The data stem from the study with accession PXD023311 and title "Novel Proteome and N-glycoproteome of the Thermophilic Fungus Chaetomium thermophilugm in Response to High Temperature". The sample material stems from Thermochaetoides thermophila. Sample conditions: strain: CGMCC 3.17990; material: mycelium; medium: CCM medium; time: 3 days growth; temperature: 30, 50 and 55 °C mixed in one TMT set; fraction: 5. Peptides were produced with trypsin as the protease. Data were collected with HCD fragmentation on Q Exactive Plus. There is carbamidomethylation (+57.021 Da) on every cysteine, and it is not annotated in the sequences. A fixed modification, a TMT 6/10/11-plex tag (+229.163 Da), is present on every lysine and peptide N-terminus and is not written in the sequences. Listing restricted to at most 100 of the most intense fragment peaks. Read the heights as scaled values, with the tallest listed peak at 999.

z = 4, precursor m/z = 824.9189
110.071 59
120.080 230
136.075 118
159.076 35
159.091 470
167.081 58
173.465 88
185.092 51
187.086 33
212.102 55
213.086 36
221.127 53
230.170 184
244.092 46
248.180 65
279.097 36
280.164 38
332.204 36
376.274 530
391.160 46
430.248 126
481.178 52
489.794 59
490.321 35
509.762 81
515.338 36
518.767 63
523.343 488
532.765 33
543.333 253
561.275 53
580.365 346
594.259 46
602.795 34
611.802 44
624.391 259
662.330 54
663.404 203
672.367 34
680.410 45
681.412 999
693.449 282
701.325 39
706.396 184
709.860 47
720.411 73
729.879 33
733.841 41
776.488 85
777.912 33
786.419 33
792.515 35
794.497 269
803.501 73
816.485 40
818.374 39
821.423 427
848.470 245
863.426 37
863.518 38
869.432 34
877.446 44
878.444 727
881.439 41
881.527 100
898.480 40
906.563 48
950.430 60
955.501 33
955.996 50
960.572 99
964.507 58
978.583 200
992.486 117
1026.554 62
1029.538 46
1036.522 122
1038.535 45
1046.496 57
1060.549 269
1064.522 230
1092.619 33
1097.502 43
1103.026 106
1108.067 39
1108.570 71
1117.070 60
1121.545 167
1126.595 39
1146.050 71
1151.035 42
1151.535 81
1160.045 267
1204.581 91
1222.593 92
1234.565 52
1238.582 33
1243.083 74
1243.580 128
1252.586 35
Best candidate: AEIYN[Deamidated]GWGTFDQLIDHNNPSLGTFK
Match confidence: 99%
Alternatives: nothing close
PTMs: deamidation on N5; Elemental formula: C145[13C]8H224N34[15N]2O45; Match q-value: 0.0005; Protein: Serine-type peptidase-like protein (CTHT_0045610, G0S9E9); Residues: 45-69; Species: Chaetomium thermophilum
Ion assignments: 110.071 immonium H; 120.080 immonium F; 136.075 immonium Y; 159.076 int. GT; 159.091 immonium W; 167.081 int. PS-H2O; 185.092 int. PS; 212.102 int. NP; 230.170 intact tag; 244.092 int. DQ; 279.097 int. YN[Deamidated]; 332.204 y4-H2O++; 376.274 y1; 391.160 int. FDQ; 430.248 b2; 481.178 int. DHNN; 489.794 y7++; 515.338 a3; 523.343 y2; 543.333 b3; 624.391 y3; 663.404 y4-H2O; 672.367 y10++; 681.412 y4; 706.396 b4; 729.879 y11++; 776.488 y5-H2O; 777.912 y12-NH3++; 786.419 y12++; 794.497 y5; 821.423 b5; 863.518 y6-H2O; 878.444 b6; 881.527 y6; 898.480 y14-NH3++; 955.501 y15-H2O++; 955.996 y15-NH3++; 960.572 y7-H2O; 964.507 y15++; 978.583 y7; 1036.522 a7; 1064.522 b7; 1092.619 y8; 1103.026 b17++; 1108.067 y18-H2O++; 1108.570 y18-NH3++; 1117.070 y18++; 1121.545 b8; 1151.035 b18-H2O++; 1151.535 b18-NH3++; 1160.045 b18++; 1204.581 b9-H2O; 1222.593 b9; 1243.083 b20-H2O++; 1243.580 b20-NH3++